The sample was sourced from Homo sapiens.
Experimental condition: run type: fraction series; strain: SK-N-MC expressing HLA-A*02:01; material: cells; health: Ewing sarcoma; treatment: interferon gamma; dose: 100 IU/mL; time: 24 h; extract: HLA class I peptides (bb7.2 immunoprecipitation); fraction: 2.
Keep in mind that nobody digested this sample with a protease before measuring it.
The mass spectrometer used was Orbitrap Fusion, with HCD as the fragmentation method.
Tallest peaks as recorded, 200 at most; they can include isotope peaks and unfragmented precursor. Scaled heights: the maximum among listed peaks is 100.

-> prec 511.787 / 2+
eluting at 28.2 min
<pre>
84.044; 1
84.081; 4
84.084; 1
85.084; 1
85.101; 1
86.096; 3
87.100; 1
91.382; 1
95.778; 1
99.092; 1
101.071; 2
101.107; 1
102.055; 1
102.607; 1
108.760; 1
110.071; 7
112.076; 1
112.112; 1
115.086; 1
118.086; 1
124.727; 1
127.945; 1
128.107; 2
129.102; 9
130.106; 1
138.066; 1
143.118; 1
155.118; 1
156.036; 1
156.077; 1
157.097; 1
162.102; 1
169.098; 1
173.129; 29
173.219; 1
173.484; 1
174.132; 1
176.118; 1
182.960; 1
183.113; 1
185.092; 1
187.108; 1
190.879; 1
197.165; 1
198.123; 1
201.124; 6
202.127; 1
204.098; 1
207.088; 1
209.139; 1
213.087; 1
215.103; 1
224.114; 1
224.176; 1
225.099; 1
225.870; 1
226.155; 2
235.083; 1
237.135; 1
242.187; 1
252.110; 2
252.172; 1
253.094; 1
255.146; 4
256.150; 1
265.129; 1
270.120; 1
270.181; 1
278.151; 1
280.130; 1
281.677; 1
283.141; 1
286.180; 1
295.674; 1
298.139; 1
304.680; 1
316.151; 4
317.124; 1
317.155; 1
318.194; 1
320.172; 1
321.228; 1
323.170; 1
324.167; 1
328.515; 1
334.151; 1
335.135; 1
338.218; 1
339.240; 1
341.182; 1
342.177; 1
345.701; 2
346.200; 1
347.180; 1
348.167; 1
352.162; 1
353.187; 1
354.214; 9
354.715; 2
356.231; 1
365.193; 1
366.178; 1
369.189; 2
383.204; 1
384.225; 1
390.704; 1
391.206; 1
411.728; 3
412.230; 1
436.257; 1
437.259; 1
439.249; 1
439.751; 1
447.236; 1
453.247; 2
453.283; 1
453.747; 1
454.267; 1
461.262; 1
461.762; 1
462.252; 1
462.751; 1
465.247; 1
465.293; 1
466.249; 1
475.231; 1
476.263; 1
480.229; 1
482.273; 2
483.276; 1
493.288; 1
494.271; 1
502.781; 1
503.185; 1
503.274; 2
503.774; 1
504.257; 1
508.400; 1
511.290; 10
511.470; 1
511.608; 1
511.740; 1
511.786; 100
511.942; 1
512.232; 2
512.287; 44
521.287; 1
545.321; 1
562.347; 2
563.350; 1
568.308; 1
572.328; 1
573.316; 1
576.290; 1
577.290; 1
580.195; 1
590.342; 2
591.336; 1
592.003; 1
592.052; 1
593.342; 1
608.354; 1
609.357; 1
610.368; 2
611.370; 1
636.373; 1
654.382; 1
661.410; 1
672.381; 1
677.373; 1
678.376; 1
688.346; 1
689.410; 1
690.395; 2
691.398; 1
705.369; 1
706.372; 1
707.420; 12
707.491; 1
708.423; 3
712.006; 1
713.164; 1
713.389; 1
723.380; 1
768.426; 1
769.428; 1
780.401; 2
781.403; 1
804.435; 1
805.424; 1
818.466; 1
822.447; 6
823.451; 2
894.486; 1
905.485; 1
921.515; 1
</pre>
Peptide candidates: {"TVDPKLNHV": 0.99}
Modified residues: none
Chemical formula: C45H75N13O14
Intensity explained: 78%
Backbone bonds with an ion: 8 of 8
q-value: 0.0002
Observed mass: 1021.559 Da
Annotated peaks: 511.786 [precursor++] | 512.287 [precursor++ iso1] | 173.129 [a2+] | 707.420 [y6+] | 354.214 [y6++] | 110.071 [immonium H] | 201.124 [b2+] | 822.447 [y7+] | 316.151 [b3+] | 84.081 [immonium K-NH3] | 255.146 [y2+] | 708.423 [y6+ iso1] | 411.728 [y7++] | 86.096 [immonium L/I] | 590.342 [internal PKLNH] | 354.715 [y6++ iso1] | 226.155 [internal PK] | 482.273 [y4+] | 610.368 [y5+] | 690.395 [y6-NH3+] | 369.189 [y3+] | 252.110 [internal NH] | 503.274 [precursor-NH3++] | 823.451 [y7+ iso1] | 345.701 [y6-NH3++] | 453.247 [b8++] | 352.162 [y3-NH3+] | 174.132 [a2+ iso1] | 502.781 [precursor-H2O++] | 365.193 [internal LNH] | 465.247 [y4-NH3+] | 805.424 [y7-NH3+] | 768.426 [b7+] | 453.283 [internal PKLN] | 215.103 [internal VD] | 804.435 [y7-H2O+] | 691.398 [y6-NH3+ iso1] | 503.774 [precursor-NH3++ iso1] | 339.240 [internal PKL] | 237.135 [y2-H2O+] | 412.230 [y7++ iso1] | 461.262 [y8++] | 453.747 [b8++ iso1] | 493.288 [internal KLNH] | 593.342 [y5-NH3+] | 341.182 [internal DPK] | 185.092 [internal DP-CO] | 242.187 [internal KL] | 118.086 [y1+] | 611.370 [y5+ iso1] | 769.428 [b7+ iso1] | 483.276 [y4+ iso1] | 202.127 [b2+ iso1] | 905.485 [b8+] | 317.155 [b3+ iso1] | 183.113 [b2-H2O+] | 454.267 [internal DPKL] | 654.382 [b6+] | 213.087 [internal DP] | 298.139 [b3-H2O+] | 101.107 [immonium K] | 461.762 [y8++ iso1] | 636.373 [b6-H2O+] | 256.150 [y2+ iso1] | 187.108 [internal VD-CO] | 921.515 [y8+] | 356.231 [internal KLN] | 85.084 [immonium K-NH3 iso1] | 466.249 [y4-NH3+ iso1] | 224.114 [internal NH-CO] | 87.100 [immonium L/I iso1] | 346.200 [y6-NH3++ iso1]